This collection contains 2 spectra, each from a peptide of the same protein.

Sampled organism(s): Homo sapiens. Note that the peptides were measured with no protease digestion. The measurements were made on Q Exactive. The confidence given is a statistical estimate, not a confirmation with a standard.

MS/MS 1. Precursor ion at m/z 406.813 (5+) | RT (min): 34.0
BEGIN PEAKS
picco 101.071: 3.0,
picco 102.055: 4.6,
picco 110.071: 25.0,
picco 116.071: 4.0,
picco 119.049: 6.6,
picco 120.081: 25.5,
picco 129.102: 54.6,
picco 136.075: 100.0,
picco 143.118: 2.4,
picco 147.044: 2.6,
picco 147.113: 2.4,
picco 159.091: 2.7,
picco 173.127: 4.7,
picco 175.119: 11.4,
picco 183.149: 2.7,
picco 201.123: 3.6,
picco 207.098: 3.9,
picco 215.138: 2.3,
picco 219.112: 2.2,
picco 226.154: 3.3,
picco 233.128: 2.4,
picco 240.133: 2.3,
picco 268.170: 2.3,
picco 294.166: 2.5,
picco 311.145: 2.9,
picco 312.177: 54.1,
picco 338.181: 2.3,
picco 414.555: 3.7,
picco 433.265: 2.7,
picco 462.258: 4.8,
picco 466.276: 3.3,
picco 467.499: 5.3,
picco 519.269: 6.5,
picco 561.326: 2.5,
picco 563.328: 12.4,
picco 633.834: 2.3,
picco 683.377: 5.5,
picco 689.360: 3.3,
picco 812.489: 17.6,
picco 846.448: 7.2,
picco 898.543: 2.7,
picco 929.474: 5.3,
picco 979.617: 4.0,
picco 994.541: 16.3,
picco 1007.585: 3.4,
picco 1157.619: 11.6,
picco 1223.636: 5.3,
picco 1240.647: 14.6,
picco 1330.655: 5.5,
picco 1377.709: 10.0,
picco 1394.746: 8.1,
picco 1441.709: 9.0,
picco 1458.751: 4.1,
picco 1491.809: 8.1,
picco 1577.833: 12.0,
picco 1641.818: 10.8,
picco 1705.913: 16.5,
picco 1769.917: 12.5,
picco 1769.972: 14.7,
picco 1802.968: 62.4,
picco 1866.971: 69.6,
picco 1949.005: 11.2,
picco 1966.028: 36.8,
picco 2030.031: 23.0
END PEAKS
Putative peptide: YPKSLHM(ox)YANRLLDHR
Posterior probability: 95%
Peak annotations: 175.119 y1+; 312.177 y2+; 462.258 y7++; 994.541 y8+; 1157.619 y9+; 1441.709 y11+; 1641.818 y13+; 1769.917 y14+; 1866.971 y15+; 294.166 y2-H2O+; 1240.647 y10-CH4SO+; 1377.709 y11-CH4SO+; 1577.833 y13-CH4SO+; 1705.913 y14-CH4SO+; 1802.968 y15-CH4SO+; 233.128 a2+; 2030.031 parent+; 173.127 internal SL-CO; 201.123 internal SL; 226.154 internal PK; 338.181 internal SLH; 466.276 internal KSLH; 563.328 internal PKSLH; 110.071 immonium H; 136.075 immonium Y

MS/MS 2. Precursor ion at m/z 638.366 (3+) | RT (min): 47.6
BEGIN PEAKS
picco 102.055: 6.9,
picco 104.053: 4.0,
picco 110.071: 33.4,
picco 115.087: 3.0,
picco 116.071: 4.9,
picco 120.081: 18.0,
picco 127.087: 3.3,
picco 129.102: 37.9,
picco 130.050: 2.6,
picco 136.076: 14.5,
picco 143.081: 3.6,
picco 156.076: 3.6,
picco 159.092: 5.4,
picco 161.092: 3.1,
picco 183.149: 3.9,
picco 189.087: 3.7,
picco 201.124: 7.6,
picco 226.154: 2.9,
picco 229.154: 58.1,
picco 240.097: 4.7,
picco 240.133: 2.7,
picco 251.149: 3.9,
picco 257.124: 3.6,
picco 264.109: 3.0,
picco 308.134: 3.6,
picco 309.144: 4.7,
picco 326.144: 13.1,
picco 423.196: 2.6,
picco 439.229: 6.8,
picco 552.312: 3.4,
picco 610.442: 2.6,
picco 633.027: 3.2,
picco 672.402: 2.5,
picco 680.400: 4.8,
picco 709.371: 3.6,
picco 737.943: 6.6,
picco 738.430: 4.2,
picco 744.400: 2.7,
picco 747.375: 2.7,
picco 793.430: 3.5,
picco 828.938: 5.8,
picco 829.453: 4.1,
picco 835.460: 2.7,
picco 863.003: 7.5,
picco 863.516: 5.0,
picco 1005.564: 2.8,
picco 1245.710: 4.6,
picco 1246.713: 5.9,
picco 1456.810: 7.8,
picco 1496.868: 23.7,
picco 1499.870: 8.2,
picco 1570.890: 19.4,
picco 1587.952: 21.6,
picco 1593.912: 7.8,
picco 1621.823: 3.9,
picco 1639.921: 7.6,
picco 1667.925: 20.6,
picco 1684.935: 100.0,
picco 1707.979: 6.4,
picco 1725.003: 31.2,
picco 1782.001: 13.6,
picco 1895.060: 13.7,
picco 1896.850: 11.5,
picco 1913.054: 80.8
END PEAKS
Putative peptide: STHILQWLKRVHANPL
Posterior probability: 99%
Peak annotations: 229.154 y2+; 737.943 y12++; 1587.952 y13+; 1725.003 y14+; 863.003 y14++; 189.087 b2+; 326.144 b3+; 439.229 b4+; 552.312 b5+; 1499.870 b12+; 1570.890 b13+; 1684.935 b14+; 1782.001 b15+; 1707.979 y14-NH3+; 308.134 b3-H2O+; 1245.710 b10-H2O+; 1246.713 b10-NH3+; 1667.925 b14-NH3+; 161.092 a2+; 251.149 internal HI; 110.071 immonium H; 159.092 immonium W

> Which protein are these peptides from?
Apolipoprotein B-100 (APOB, P04114).